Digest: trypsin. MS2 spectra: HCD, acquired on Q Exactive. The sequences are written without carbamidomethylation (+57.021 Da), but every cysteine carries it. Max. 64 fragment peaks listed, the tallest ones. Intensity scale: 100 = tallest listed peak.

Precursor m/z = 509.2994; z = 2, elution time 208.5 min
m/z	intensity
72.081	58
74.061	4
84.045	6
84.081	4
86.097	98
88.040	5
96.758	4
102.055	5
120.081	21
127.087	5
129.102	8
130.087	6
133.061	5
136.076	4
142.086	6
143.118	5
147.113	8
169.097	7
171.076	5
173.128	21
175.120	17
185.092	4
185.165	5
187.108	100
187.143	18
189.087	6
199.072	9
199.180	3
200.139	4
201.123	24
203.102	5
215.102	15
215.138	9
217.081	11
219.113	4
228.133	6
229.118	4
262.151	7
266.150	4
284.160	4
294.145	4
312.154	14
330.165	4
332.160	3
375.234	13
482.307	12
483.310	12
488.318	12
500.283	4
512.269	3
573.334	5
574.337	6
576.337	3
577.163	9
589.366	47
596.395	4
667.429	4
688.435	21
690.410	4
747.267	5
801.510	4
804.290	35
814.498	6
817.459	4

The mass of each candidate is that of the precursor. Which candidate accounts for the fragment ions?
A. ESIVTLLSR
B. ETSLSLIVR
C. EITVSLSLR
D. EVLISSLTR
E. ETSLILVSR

ESIVTLLSR, choice A. Matched b and y ions: 8 for A, 1 for B, 3 for C, 2 for D and 2 for E.

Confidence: 99%
Marked peaks: 175.120 -> y1+ | 262.151 -> y2+ | 375.234 -> y3+ | 488.318 -> y4+ | 589.366 -> y5+ | 688.435 -> y6+ | 217.081 -> b2+ | 330.165 -> b3+ | 199.072 -> b2-H2O+ | 312.154 -> b3-H2O+ | 512.269 -> b5-H2O+ | 102.055 -> a1+ | 189.087 -> a2+ | 173.128 -> int(SI-CO) | 187.143 -> int(TL-CO) | 201.123 -> int(SI) | 215.138 -> int(TL) | 72.081 -> imm. V | 74.061 -> imm. T | 84.045 -> imm. E-H2O | 86.097 -> imm. L/I